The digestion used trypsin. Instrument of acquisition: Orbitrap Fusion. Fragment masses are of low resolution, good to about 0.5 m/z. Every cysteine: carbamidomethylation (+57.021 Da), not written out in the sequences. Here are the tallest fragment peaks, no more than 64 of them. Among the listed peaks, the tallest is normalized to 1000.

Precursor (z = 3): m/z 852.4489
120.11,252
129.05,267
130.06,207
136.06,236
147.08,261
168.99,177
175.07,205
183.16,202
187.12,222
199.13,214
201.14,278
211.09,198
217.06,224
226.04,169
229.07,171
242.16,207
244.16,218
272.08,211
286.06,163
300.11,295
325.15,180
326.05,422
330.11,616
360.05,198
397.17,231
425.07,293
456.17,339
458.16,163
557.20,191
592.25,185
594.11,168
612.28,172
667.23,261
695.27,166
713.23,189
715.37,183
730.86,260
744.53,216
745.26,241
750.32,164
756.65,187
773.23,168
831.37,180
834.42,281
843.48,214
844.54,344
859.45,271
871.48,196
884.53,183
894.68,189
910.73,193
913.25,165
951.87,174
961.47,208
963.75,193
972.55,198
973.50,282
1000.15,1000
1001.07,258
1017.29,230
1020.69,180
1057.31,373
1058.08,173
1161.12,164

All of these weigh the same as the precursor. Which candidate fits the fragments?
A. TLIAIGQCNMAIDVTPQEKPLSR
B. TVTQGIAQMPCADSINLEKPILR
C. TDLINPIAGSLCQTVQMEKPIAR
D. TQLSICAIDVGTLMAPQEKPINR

C fits best.

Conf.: secure, 99%
Fragment ions: 175.07 = y1 | 456.17 = y4 | 713.23 = y6 | 844.54 = y7 | 972.55 = y8 | 730.86 = y12^2 | 831.37 = y14^2 | 859.45 = y15^2 | 951.87 = y17^2 | 1000.15 = y18^2 | 667.23 = y18^3 | 1057.31 = y19^2 | 217.06 = b2 | 330.11 = b3 | 557.20 = b5 | 199.13 = b2-H2O | 750.32 = b7-NH3 | 229.07 = y2-NH3 or y4^2